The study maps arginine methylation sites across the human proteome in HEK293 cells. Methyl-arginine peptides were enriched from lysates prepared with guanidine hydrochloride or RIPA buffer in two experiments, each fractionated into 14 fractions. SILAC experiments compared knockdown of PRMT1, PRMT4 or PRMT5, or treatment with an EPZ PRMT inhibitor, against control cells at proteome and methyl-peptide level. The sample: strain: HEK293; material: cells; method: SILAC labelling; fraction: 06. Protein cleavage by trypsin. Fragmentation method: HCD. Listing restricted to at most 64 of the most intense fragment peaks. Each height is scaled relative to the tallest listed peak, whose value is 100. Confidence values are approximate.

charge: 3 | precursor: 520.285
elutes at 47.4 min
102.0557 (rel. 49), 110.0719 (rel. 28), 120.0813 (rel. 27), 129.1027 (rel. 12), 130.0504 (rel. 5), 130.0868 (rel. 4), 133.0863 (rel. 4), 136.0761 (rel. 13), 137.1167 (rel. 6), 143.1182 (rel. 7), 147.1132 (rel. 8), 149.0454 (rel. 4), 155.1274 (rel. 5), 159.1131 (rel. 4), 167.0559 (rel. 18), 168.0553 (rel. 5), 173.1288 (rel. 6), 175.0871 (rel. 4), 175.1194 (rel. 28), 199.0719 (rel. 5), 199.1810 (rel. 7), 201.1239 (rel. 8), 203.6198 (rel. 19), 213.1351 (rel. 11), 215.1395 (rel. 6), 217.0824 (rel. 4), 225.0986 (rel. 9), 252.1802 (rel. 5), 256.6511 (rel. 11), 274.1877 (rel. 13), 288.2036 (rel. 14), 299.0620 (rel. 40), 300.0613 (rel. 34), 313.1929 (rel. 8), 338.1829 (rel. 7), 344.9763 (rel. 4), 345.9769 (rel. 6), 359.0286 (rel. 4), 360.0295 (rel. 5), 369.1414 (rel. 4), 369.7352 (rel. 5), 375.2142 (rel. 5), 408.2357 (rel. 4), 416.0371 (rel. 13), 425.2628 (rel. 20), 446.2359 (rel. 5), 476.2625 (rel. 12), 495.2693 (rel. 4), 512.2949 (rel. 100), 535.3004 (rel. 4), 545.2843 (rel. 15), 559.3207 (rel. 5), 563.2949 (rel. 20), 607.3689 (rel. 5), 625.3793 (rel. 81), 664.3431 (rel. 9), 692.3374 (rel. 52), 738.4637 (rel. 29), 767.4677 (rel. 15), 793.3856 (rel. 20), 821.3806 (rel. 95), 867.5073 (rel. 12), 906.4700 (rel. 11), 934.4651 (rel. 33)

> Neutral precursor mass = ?
The neutral mass is 1557.833 Da, from (m/z − 1.00728) × 3.

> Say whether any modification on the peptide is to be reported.
Modifications to report: none.

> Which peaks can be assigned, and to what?
y1 (175.12), y2 (288.20), y3 (425.26), y3++ (213.14), y4 (512.29), y4++ (256.65), y5 (625.38), y5++ (313.19), y6 (738.46), y6++ (369.74), y7 (867.51), b3 (375.21), b4 (476.26), b5 (563.29), b6 (692.34), b7 (821.38), b8 (934.47), y3-NH3 (408.24), y4-NH3 (495.27), y5-H2O (607.37), b5-H2O (545.28), a5 (535.30), a6 (664.34), a7 (793.39), a8 (906.47), internal LS-CO (173.13), internal SE-H2O (199.07), internal LS (201.12), internal SE (217.08), internal SH (225.10), internal LSH (338.18), E immonium (102.06), H immonium (110.07), F immonium (120.08)

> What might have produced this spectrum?
RFATSEELLSHLR
Reliability: high

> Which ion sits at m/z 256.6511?
m/z 256.6511 represents y4++, namely the last 4 residues (SHLR), charge 2+.

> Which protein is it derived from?
Zinc finger protein 503 (ZNF503, Q96F45), residues 528 to 540 (not unique: other genes encoding it, 1).

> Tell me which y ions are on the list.
y1, y2, y3, y4, y5, y6 and y7.